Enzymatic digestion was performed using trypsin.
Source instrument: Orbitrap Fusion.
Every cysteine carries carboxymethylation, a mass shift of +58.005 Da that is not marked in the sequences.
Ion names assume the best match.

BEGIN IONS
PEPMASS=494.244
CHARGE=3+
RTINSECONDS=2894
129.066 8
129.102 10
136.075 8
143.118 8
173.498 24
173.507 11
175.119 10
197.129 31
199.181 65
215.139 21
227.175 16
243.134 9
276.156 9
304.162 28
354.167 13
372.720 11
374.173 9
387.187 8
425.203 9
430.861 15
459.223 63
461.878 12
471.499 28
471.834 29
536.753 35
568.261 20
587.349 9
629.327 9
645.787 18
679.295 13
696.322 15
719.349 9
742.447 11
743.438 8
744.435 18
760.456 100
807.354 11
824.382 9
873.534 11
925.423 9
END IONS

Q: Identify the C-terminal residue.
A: Lysine, i.e. K.

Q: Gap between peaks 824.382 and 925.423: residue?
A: The step is 101.041; threonine (T) has residue mass 101.048 and matches it.

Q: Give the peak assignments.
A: 276.156 (y2+ +EK) | 568.261 (y4+ +YE) | 696.322 (y5+ +Q) | 824.382 (y6+ +Q) | 925.423 (y7+ +T) | 243.134 (b2+ +EI) | 129.102 (y1-H2O+) | 387.187 (y3-H2O+) | 679.295 (y5-NH3+) | 807.354 (y6-NH3+) | 354.167 (b3-H2O+) | 425.203 (b4-H2O+) | 215.139 (a2+) | 136.075 (Imm-Y)

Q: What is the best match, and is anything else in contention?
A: EIEALTQQYEEK (prob. 0.99)

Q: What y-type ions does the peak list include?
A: y2, y4, y5, y6 and y7.